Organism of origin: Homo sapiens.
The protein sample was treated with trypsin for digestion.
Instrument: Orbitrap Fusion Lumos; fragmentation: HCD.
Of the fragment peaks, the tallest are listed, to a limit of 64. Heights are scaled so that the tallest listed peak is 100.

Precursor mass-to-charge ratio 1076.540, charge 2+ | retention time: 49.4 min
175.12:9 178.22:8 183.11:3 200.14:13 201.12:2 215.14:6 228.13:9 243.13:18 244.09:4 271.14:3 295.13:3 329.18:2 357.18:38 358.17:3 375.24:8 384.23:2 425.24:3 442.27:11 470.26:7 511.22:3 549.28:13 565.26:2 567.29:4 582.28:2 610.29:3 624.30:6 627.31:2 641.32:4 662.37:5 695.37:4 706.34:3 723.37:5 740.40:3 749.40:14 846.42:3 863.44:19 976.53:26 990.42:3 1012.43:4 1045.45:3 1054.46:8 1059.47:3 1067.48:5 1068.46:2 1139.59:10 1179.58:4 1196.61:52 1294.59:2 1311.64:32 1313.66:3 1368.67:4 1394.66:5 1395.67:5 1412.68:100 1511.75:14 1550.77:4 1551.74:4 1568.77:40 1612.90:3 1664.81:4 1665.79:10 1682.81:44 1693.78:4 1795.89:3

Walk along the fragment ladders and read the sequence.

The precursor, m/z 1076.540 with charge state 2+, has neutral mass 2151.065 Da.

y ladder from the C-terminus, baseline water + proton = 19.018:
y1 175.12: +156.10 = R
y3 375.24: +200.12 = a gap (could be L/I + S, or T + V, in either order)
y(n) 549.28: +174.04 = an unread stretch
y(n) 662.37: +113.09 = L/I
y(n) 749.40: +87.03 = S
y(n) 863.44: +114.04 = N
y(n) 976.53: +113.09 = L/I
y(n) 1139.59: +163.06 = Y
y(n) 1196.61: +57.02 = G
y(n) 1311.64: +115.03 = D
y(n) 1412.68: +101.04 = T
y(n) 1511.75: +99.07 = V
y(n) 1568.77: +57.02 = G
y(n) 1682.81: +114.04 = N
y(n) 1795.89: +113.08 = L/I
Last y ion to MH+: 356.18 = an unread stretch

For the b series, read from the N-terminus and start from a proton (1.007):
b2 243.13: +242.12 = a gap (could be E + L/I, or K + N, in either order)
b3 357.18: +114.05 = N
b4 470.26: +113.08 = L/I
b6 641.32: +171.06 = a gap (could be G + N, in either order)
b7 740.40: +99.08 = V

What the steps support is <gap 242.12>NLNGVTDGYLNSL<gap 174.04><gap 200.12>R; they leave the rest open. Read L as L or I.

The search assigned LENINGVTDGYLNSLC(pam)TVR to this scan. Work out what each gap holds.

Gap 242.12 -> LE (242.127)
Gap 174.04 -> C(pam) (174.046)
Gap 200.12 -> TV (200.116)
Peptide mass: 2151.063 Da (calculated).

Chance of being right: 90%
What each peak is:
* 1412.68 = y12
* 1196.61 = y10
* 1682.81 = y15
* 1568.77 = y14
* 357.18 = b3
* 1311.64 = y11
* 976.53 = y8
* 863.44 = y7
* 243.13 = b2
* 1511.75 = y13
* 749.40 = y6
* 200.14 = internal NI-CO
* 549.28 = y4
* 442.27 = a4
* 1665.79 = y15-NH3
* 1139.59 = y9
* 175.12 = y1
* 228.13 = internal NI
* 375.24 = y3
* 470.26 = b4
* 624.30 = b6-NH3
* 215.14 = a2
* 1395.67 = y12-NH3
* 723.37 = b7-NH3
* 1394.66 = y12-H2O
* 662.37 = y5
* 244.09 = internal EN
* 1664.81 = y15-H2O
* 1551.74 = y14-NH3
* 641.32 = b6
* 1550.77 = y14-H2O
* 1179.58 = y10-NH3
* 1795.89 = y16
* 271.14 = internal NGV
* 846.42 = y7-NH3
* 740.40 = b7
* 183.11 = internal VT-H2O
* 201.12 = internal VT
* 329.18 = a3
* 384.23 = internal INGV